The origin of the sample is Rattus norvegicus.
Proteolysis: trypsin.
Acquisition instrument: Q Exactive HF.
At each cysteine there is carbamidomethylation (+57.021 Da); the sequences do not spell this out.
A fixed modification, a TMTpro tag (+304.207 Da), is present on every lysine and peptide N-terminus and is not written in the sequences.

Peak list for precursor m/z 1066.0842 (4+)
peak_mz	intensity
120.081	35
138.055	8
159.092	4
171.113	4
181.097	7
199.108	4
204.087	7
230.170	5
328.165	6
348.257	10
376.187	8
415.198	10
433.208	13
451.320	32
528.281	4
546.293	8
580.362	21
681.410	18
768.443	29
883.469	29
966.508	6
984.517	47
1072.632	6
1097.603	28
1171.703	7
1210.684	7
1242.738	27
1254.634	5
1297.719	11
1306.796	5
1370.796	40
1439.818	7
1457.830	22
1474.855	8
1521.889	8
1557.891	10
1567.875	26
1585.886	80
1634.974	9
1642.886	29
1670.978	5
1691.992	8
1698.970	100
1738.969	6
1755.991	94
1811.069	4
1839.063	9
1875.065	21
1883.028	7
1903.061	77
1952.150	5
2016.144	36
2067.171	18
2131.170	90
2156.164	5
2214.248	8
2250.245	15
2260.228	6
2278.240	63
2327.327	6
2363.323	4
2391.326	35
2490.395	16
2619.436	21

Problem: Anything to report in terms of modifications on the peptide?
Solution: Yes, list oxidation on M4.

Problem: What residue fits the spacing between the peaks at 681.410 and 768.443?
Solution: Here the gap is 87.033, a match for serine (S) with its residue mass of 87.032.

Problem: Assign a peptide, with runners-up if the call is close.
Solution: KSTM(+15.99)VAQSQIGFIDFIVEPTFSLLTDSTEK (very high, 99%)

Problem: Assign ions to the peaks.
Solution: 120.081 imm(F); 171.113 VA internal; 181.097 PT-18 internal; 199.108 PT internal; 376.187 FID internal; 433.208 GFID internal; 451.320 y1; 546.293 PTFSL internal; 580.362 y2; 681.410 y3; 768.443 y4; 883.469 y5; 966.508 y6-18; 984.517 y6; 1072.632 b4; 1097.603 y7; 1171.703 b5; 1210.684 y8; 1242.738 b6; 1297.719 y9; 1306.796 b7-64; 1370.796 b7; 1439.818 b8-18; 1457.830 b8; 1521.889 b9-64; 1557.891 a9; 1567.875 b9-18; 1585.886 b9; 1634.974 b10-64; 1642.886 y12; 1670.978 a10; 1691.992 b11-64; 1698.970 b10; 1738.969 b11-17; 1755.991 b11; 1839.063 b12-64; 1875.065 a12; 1903.061 b12; 1952.150 b13-64; 2016.144 b13; 2067.171 b14-64; 2131.170 b14; 2214.248 b15-64; 2250.245 a15; 2260.228 b15-18; 2278.240 b15; 2327.327 b16-64; 2363.323 a16; 2391.326 b16; 2490.395 b17; 2619.436 b18

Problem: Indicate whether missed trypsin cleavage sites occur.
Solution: The chain stayed uncut after K1, which makes 1.

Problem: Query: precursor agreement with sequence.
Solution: Calculated m/z 1066.0838 implies an error of +0.4 ppm.

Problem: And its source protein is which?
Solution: Phosphodiesterase (Pde1a, A0A8I5Y792), residues 432 to 461.